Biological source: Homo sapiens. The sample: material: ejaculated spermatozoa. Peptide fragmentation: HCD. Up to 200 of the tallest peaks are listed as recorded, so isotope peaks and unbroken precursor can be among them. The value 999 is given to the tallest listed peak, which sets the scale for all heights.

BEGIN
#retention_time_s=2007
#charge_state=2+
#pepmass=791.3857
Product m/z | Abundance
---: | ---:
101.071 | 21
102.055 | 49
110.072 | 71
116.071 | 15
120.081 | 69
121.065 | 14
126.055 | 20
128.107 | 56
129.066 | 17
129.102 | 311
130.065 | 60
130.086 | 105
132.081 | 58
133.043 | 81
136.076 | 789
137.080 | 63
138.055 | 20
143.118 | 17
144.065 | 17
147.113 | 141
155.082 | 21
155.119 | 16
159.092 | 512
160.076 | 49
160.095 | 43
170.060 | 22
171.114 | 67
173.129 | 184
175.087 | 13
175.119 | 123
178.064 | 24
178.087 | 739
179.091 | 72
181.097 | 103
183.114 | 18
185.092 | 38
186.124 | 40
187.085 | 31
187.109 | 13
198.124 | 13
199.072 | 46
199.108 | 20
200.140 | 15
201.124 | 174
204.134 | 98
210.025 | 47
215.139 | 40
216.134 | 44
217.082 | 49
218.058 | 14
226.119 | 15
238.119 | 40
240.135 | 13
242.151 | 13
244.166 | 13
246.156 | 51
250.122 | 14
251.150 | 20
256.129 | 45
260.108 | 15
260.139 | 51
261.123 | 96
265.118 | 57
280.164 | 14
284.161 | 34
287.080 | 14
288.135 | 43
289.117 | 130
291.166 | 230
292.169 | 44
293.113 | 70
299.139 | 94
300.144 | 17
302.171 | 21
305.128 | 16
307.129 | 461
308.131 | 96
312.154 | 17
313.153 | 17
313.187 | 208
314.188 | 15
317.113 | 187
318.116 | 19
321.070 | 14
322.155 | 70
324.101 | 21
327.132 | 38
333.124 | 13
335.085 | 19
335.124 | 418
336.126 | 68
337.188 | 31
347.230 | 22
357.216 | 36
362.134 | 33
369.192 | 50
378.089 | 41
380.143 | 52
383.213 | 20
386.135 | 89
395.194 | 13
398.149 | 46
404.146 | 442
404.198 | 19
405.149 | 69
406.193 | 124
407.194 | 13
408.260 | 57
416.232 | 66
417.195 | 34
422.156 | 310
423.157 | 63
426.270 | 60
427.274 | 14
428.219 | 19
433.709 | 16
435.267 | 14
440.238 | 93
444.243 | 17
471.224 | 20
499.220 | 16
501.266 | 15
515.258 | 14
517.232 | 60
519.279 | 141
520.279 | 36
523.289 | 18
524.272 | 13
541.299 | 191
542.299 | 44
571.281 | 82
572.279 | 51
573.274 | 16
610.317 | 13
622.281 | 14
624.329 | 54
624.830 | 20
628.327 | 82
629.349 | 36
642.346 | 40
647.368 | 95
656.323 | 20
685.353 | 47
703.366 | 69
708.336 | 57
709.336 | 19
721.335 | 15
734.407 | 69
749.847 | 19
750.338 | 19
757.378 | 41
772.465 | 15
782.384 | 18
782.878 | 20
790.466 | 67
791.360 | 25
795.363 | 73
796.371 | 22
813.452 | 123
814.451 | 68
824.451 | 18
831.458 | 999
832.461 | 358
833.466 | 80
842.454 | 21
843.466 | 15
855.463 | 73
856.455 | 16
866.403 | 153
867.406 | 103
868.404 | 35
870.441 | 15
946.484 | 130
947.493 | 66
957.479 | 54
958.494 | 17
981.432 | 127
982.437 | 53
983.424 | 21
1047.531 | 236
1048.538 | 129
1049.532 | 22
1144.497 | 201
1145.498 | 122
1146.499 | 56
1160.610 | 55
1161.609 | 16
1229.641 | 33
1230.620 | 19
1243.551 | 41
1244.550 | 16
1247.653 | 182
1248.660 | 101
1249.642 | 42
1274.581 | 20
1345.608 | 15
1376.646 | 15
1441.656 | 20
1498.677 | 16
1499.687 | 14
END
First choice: (ac)-YESLTDPSKLDSGK
Match confidence: 99%
Theoretical neutral mass: 1580.7570 Da; Explained intensity: 64%; Backbone bonds with an ion: 12 of 13
Marked peaks:
147.113 → y1
204.134 → y2
291.166 → y3
406.193 → y4
519.279 → y5
647.368 → y6
734.407 → y7
831.458 → y8
416.232 → y8++
946.484 → y9
1047.531 → y10
524.272 → y10++
1160.610 → y11
1247.653 → y12
624.329 → y12++
335.124 → b2
422.156 → b3
129.102 → y1-H2O
130.086 → y1-NH3
186.124 → y2-H2O
187.109 → y2-NH3
501.266 → y5-H2O
813.452 → y8-H2O
1229.641 → y12-H2O
1230.620 → y12-NH3
317.113 → b2-H2O
404.146 → b3-H2O
517.232 → b4-H2O
1274.581 → b11-NH3
178.087 → a1
307.129 → a2
782.384 → p-H2O++
782.878 → p-NH3++
173.129 → internal SL-CO
183.114 → internal SL-H2O
185.092 → internal PS
198.124 → internal SK-H2O
199.072 → internal ES-H2O
201.124 → internal SL
215.139 → internal LT
216.134 → internal SK
217.082 → internal ES
284.161 → internal SLT-H2O
302.171 → internal SLT
313.187 → internal PSK
357.216 → internal KLD
417.195 → internal SLTD
426.270 → internal PSKL
444.243 → internal SKLD
541.299 → internal PSKLD
628.327 → internal PSKLDS
102.055 → E immonium
136.076 → Y immonium
137.080 → Y immonium M+1
179.091 → a1 M+1
292.169 → y3 M+1
308.131 → a2 M+1
314.188 → internal PSK M+1
318.116 → b2-H2O M+1
336.126 → b2 M+1
405.149 → b3-H2O M+1
407.194 → y4 M+1
423.157 → b3 M+1
427.274 → internal PSKL M+1
520.279 → y5 M+1
542.299 → internal PSKLD M+1
624.830 → y12++ M+1
814.451 → y8-H2O M+1
832.461 → y8 M+1
833.466 → y8 M+2
947.493 → y9 M+1
1048.538 → y10 M+1
1049.532 → y10 M+2
1161.609 → y11 M+1
1248.660 → y12 M+1